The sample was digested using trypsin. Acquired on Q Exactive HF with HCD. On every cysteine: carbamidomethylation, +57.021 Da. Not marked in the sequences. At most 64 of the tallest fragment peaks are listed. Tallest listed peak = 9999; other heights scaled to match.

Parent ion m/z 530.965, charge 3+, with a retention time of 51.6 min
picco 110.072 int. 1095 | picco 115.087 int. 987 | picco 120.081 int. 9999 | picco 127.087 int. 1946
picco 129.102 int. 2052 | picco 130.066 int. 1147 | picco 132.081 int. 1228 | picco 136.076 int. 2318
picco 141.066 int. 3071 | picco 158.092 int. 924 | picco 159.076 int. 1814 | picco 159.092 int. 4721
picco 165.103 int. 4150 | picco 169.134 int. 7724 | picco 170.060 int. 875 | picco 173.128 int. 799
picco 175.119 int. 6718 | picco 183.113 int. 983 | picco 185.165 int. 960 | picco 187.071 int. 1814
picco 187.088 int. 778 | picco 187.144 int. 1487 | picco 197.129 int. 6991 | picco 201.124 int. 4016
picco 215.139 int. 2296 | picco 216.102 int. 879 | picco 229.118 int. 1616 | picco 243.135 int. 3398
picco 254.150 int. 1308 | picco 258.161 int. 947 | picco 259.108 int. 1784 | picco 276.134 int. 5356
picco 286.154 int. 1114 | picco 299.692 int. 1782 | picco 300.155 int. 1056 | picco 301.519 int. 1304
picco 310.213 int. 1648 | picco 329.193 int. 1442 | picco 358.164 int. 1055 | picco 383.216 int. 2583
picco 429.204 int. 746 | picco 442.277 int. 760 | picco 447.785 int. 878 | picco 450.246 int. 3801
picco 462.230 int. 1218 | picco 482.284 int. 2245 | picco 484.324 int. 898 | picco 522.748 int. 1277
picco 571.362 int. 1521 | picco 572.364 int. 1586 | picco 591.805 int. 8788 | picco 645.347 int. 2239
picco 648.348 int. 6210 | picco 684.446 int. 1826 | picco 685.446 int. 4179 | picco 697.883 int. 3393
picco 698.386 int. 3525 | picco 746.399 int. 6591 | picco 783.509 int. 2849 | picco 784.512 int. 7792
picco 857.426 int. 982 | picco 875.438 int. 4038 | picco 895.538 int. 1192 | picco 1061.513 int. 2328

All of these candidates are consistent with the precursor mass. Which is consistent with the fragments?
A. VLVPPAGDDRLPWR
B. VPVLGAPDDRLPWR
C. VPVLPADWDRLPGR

(C)

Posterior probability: 99%
Peaks accounted for: 175.119 -> y1; 329.193 -> y3; 165.103 -> y3++; 442.277 -> y4; 299.692 -> y5++; 450.246 -> y7++; 591.805 -> y10++; 648.348 -> y11++; 697.883 -> y12++; 746.399 -> y13++; 197.129 -> b2; 158.092 -> y1-NH3; 169.134 -> a2; 310.213 -> int(PVL); 159.092 -> immonium W; 698.386 -> y12++ isotope